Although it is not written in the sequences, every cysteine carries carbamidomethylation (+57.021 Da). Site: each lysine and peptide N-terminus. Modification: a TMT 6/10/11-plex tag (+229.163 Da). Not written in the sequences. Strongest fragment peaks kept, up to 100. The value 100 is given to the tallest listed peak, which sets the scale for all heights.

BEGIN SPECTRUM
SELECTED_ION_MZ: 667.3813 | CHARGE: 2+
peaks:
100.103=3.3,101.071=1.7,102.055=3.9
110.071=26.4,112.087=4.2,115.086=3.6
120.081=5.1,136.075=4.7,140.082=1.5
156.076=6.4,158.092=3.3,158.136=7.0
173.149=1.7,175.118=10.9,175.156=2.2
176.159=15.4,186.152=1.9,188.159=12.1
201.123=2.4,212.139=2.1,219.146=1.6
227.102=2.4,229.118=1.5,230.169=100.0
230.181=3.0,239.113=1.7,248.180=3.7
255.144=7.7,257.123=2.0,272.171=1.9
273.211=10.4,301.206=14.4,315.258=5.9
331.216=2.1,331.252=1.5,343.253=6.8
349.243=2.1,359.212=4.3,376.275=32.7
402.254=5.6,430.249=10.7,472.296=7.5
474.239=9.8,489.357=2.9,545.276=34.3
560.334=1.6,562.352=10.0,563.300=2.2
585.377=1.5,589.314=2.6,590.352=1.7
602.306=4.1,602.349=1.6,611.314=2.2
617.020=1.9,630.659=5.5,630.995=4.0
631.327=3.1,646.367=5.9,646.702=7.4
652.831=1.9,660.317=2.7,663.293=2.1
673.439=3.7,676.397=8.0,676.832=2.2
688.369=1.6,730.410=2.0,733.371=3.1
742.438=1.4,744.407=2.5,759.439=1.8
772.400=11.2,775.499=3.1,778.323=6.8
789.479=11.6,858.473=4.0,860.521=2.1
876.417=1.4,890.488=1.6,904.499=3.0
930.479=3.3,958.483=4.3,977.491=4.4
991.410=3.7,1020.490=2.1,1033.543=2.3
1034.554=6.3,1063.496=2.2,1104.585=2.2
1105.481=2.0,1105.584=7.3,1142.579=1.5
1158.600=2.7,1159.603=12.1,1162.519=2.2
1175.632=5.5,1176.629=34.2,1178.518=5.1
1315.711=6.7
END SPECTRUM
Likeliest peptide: AEDLNWK (confidence 0.99)
Theoretical neutral mass: 1332.7443 Da; Error: +2.8 ppm; Matched intensity: 42%; Bonds covered: 6 of 6; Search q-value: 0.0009; Protein match: Pteridine reductase (NEMVEDRAFT_v1g203195, A7RWI1); Species: Nematostella vectensis; Stretches of unproven order: none
Ions assigned:
230.169: whole tag
545.276: b3
376.275: y1
301.206: b1
789.479: y4
772.400: b5
430.249: b2
273.211: a1
562.352: y2
676.397: y3
402.254: a2
958.483: b6
102.055: imm E
930.479: a6
904.499: y5
744.407: a5
1033.543: y6

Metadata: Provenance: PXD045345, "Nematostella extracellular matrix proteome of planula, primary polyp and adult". Species of origin: Nematostella vectensis. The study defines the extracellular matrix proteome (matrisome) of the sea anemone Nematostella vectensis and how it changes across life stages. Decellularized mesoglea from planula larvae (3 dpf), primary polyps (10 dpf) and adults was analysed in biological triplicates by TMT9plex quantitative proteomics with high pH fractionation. Experimental condition: material: decellularized mesoglea (extracellular matrix). Protein cleavage by trypsin. Mass spectrometer: Q Exactive.